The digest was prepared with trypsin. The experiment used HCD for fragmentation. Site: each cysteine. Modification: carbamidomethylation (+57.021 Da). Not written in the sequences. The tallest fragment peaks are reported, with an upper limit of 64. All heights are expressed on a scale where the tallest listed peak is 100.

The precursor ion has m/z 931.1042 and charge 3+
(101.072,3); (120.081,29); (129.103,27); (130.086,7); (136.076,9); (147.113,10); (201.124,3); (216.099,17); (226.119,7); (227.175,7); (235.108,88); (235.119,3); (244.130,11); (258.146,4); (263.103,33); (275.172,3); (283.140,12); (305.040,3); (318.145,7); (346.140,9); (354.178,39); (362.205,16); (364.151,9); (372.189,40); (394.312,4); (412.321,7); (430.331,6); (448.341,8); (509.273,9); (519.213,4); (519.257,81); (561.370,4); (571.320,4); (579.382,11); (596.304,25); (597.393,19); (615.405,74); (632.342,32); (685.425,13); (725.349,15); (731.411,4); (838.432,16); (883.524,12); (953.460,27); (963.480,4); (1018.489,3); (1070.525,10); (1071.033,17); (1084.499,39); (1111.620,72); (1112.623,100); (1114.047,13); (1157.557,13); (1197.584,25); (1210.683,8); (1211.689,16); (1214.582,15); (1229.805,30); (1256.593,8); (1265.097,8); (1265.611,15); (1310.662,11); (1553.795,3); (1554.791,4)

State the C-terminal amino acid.
Lysine [K].

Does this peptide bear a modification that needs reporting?
No modification to report.

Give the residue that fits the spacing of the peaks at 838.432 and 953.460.
A gap of 115.028 fits aspartate (D), residue mass 115.027.

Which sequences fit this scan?
DFTNSSSQEEIDKLLMDLESFSQK 99%

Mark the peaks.
y1: 147.113
y2: 275.172
y3: 362.205
y4: 509.273
y5: 596.304
y6: 725.349
y7: 838.432
y8: 953.460
y9: 1084.499
y10: 1197.584
y11: 1310.662
y13: 1553.795
y18++: 1070.525
y19++: 1114.047
y20++: 1157.557
y21++: 1214.582
y22++: 1265.097
b2: 263.103
b3: 364.151
y1-H2O: 129.103
y1-NH3: 130.086
y2-NH3: 258.146
y22-NH3++: 1256.593
b3-H2O: 346.140
a2: 235.108
internal-TN: 216.099
internal-LL: 227.175
internal-DK: 244.130
imm Q: 101.072
imm F: 120.081
y18++ isotope: 1071.033
y13 isotope: 1554.791

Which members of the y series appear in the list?
y1, y2, y3, y4, y5, y6, y7, y8, y9, y10, y11, y13, y18, y19, y20, y21 and y22.

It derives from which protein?
Serine/threonine-protein phosphatase 2A regulatory subunit B'' subunit alpha (PPP2R3A, Q06190), residues 499 to 522.

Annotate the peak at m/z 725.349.
The ion observed at m/z 725.349 is y6. It represents the last 6 residues (ESFSQK), charge 1+.

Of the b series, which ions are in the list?
b2 and b3.